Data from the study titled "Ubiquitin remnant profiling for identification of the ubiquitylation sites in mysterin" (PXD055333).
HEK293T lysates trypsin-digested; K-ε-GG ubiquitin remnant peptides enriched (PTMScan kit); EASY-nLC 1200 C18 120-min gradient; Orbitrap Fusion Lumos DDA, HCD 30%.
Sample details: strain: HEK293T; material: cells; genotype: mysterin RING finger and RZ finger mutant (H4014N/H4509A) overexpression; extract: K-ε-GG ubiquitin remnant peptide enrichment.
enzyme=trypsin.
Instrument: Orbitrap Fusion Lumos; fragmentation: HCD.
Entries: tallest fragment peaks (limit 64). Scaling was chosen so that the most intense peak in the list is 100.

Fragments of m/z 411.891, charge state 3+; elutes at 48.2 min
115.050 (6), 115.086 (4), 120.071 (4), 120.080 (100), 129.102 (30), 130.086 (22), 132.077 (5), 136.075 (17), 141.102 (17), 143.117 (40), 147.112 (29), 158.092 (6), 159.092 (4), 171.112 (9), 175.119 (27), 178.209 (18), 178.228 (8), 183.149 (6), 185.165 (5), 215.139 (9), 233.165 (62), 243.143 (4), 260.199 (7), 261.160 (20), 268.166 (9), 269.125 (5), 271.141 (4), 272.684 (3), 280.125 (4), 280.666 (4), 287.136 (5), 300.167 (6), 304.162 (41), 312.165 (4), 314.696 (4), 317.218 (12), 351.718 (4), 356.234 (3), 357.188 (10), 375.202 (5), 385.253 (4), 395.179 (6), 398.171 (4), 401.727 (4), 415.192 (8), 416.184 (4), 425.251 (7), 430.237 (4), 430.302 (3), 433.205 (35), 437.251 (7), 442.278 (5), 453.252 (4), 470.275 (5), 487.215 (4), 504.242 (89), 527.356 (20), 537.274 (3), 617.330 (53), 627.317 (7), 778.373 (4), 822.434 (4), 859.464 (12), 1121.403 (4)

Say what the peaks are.
m/z 120.08: imm. F
m/z 504.24: y4+
m/z 233.17: a2+
m/z 617.33: p++
m/z 304.16: y2+
m/z 433.21: y3+
m/z 175.12: y1+
m/z 261.16: b2+
m/z 859.46: y6+
m/z 357.19: b3-H2O+
m/z 415.19: y3-H2O+
m/z 158.09: y1-NH3+
m/z 300.17: b4-H2O++
m/z 287.14: y2-NH3+
m/z 375.20: b3+
m/z 470.28: int(LNK[GG])
m/z 487.22: y4-NH3+
m/z 430.24: y6++

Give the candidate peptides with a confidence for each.
FLNK[GG]LAEER (confidence 99%)

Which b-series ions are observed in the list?
b2 and b3.

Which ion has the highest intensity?
For m/z 120.080, the assignment is imm. F: the immonium ion of phenylalanine.

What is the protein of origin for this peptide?
Matrin-3 (MATR3, P43243), residues 833 to 841.

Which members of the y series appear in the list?
y1, y2, y3, y4 and y6.